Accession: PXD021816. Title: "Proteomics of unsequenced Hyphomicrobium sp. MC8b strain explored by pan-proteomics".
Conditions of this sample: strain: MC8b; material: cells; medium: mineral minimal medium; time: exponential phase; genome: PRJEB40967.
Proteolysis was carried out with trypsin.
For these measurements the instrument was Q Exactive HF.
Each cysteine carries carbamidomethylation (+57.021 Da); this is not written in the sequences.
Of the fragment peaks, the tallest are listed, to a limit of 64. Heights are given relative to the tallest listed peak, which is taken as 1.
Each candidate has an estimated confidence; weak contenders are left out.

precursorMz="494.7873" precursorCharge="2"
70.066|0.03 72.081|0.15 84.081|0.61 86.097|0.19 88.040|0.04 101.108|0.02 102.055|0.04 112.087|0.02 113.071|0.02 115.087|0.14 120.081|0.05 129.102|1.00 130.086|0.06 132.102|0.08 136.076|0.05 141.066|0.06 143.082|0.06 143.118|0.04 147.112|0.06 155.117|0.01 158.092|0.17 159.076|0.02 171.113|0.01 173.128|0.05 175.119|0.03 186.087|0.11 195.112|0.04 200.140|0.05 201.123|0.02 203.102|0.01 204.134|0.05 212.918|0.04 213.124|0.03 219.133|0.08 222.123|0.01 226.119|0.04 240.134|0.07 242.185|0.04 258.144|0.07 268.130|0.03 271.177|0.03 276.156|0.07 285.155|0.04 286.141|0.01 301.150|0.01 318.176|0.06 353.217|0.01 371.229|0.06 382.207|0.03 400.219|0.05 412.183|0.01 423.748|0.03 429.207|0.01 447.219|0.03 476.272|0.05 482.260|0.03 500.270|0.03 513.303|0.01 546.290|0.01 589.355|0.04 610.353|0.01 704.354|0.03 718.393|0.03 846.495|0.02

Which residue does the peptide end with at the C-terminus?
Leucine or isoleucine, written L/I.

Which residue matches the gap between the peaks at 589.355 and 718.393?
Delta = 129.038; match: glutamate (E) (residue mass 129.043).

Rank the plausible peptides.
AAKELKESI [99%]

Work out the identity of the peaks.
84.08 imm. K-NH3, 86.10 imm. L/I, 101.11 imm. K, 102.06 imm. E, 115.09 a2, 132.10 y1, 143.08 b2, 201.12 y2-H2O, 219.13 y2, 271.18 b3, 382.21 b4-H2O, 400.22 b4, 423.75 y7++, 476.27 y4, 513.30 b5, 589.36 y5, 718.39 y6, 846.50 y7

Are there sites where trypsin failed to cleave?
2 missed, following K3 and K6.

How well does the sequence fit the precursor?
Compared with the calculated m/z (494.7873), the error amounts to 0.0 ppm.

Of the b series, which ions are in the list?
b2, b3, b4 and b5.

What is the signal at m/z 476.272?
Ion y4 is the peak at m/z 476.272: the last 4 residues (KESI), charge 1+.